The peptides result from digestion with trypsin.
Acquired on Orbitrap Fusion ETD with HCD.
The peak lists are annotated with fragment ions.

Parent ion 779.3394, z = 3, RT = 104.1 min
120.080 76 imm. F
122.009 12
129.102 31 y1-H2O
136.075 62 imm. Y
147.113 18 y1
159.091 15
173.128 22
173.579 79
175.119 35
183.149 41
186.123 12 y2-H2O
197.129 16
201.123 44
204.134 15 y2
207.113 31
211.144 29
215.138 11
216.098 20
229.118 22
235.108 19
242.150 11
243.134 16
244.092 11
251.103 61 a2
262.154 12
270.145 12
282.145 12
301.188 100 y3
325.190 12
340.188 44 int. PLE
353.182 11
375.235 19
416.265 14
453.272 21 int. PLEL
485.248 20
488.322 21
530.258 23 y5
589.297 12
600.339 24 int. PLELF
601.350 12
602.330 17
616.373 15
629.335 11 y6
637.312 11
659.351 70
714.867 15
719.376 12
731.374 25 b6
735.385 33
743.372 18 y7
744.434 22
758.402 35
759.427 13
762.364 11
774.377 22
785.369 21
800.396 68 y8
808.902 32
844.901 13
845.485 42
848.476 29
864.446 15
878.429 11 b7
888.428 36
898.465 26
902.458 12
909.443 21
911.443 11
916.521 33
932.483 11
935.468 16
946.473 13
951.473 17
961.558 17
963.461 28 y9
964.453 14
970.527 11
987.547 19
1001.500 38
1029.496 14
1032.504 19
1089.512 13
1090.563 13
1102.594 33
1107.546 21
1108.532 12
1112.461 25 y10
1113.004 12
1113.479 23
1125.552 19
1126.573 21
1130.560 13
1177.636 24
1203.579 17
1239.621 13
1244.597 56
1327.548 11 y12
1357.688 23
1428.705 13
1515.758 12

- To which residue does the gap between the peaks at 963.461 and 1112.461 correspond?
  The residue mass of cysteine (C) with methylthio (MMTS) blocking is 148.997, which matches the gap of 149.000.

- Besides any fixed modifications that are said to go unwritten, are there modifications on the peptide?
  Modified: yes (methylthio (MMTS) blocking on C11).

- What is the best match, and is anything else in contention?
  DYPLELFMSQC(+45.99)YGNVNDPGK
P(correct): 0.99
Probable second peptide in the scan: LSSC(+45.99)DGLTSAINELNHC(+45.99)LSLR (3+), giving 175.12 = y1, 201.12 = b2, 375.24 = y3, 488.32 = y4, 774.38 = y6, 888.43 = y7, 1244.60 = y10, 1515.76 = y13